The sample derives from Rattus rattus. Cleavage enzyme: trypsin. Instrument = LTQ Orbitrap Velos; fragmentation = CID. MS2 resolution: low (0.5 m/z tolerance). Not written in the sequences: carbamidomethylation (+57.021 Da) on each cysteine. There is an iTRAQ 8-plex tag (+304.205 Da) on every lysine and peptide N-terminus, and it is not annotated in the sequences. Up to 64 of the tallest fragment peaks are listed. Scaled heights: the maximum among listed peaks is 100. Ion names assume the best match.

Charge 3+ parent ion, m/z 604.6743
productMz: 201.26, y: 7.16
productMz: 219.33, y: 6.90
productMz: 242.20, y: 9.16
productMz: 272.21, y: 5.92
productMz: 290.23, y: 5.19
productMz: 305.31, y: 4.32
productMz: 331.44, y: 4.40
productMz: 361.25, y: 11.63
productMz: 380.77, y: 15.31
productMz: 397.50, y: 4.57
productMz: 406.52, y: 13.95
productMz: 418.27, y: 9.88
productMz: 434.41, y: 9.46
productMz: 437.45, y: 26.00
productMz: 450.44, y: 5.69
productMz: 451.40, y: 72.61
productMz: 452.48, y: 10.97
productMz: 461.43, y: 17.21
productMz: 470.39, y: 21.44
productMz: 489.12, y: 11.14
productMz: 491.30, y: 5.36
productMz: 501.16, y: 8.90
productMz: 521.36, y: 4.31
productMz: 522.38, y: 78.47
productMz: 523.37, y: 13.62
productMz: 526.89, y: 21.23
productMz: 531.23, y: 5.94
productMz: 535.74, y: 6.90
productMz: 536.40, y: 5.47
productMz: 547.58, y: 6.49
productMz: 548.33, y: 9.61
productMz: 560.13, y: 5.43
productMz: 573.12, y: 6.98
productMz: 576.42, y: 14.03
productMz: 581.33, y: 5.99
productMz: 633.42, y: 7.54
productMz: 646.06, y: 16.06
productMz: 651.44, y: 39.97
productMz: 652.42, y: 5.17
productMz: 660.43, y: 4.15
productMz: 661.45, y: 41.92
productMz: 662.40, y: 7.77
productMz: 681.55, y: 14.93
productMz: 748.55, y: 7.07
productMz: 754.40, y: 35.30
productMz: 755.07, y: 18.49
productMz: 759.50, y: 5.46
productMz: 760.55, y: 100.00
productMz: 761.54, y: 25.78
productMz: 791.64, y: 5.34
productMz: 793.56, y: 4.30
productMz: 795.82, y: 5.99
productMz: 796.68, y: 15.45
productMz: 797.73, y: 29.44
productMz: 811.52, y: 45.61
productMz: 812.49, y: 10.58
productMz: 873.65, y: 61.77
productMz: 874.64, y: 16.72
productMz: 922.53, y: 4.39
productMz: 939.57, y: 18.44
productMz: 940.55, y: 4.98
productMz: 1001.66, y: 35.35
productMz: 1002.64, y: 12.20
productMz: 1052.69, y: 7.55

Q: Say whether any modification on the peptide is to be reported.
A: No reportable modification.

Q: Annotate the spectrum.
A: 451.40 = y(1), 522.38 = y(2), 651.44 = y(3), 811.52 = y(4), 406.52 = y(4) 2+, 939.57 = y(5), 470.39 = y(5) 2+, 1052.69 = y(6), 526.89 = y(6) 2+, 576.42 = y(7) 2+, 548.33 = b(2), 661.45 = b(3), 760.55 = b(4), 380.77 = b(4) 2+, 873.65 = b(5), 437.45 = b(5) 2+, 1001.66 = b(6), 581.33 = b(7) 2+, 646.06 = b(8) 2+, 681.55 = b(9) 2+, 793.56 = y(4)-H2O, 922.53 = y(5)-NH3, 461.43 = y(5)-H2O 2+, 434.41 = b(1) or y(1)-NH3, 452.48 = y(1) isotope, 523.37 = y(2) isotope, 652.42 = y(3) isotope, 662.40 = b(3) isotope, 761.54 = b(4) isotope, 812.49 = y(4) isotope, 874.64 = b(5) isotope, 940.55 = y(5) isotope, 1002.64 = b(6) isotope

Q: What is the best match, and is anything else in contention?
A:
#1 ENIVIQCEAK, 0.99

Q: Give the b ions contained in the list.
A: b2, b3, b4, b5, b6, b7, b8 and b9.